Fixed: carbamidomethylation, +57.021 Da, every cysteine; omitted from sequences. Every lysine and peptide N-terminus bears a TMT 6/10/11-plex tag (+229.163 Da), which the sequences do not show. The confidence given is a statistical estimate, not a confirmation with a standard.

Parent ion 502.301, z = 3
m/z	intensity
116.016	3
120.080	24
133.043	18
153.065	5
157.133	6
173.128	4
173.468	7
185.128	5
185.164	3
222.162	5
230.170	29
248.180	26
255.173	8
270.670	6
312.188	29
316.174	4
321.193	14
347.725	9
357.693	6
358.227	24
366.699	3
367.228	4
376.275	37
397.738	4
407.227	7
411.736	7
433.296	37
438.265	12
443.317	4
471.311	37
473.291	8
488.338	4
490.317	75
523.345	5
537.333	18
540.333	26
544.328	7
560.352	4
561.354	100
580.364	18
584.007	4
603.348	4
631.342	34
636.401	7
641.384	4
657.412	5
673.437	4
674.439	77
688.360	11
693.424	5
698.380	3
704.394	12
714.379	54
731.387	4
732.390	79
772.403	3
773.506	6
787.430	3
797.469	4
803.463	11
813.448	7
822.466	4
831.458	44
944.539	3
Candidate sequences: {"GAICTVLANK": "near certain"}
Modifications: only the fixed ones
Elemental formula: C60[13C]8H119N15[15N]2O18S
Calculated monoisotopic mass: 1503.8849 Da
Bonds covered: 8 of 9
Observed mass: 1503.881 Da
Fragment matches:
* 561.354 = y3
* 732.390 = b5
* 674.439 = y4
* 490.317 = y2
* 714.379 = b5-H2O
* 831.458 = b6
* 376.275 = y1
* 471.311 = b3
* 631.342 = b4
* 230.170 = tag ion
* 358.227 = b2
* 133.043 = imm(C(cam))
* 704.394 = a5
* 803.463 = a6
* 473.291 = y2-NH3
* 813.448 = b6-H2O
* 544.328 = y3-NH3
* 157.133 = internal AI-CO
* 773.506 = y5
* 657.412 = y4-NH3
* 185.128 = internal AI
* 603.348 = a4
* 443.317 = a3
* 944.539 = b7

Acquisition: Material from Thermochaetoides thermophila was analysed. The sample: strain: CGMCC 3.17990; material: mycelium; medium: CCM medium; time: 3 days growth; temperature: 30, 50 and 55 °C mixed in one TMT set; fraction: 8. Digestion: trypsin. Spectra were acquired by HCD fragmentation; the instrument was Q Exactive Plus.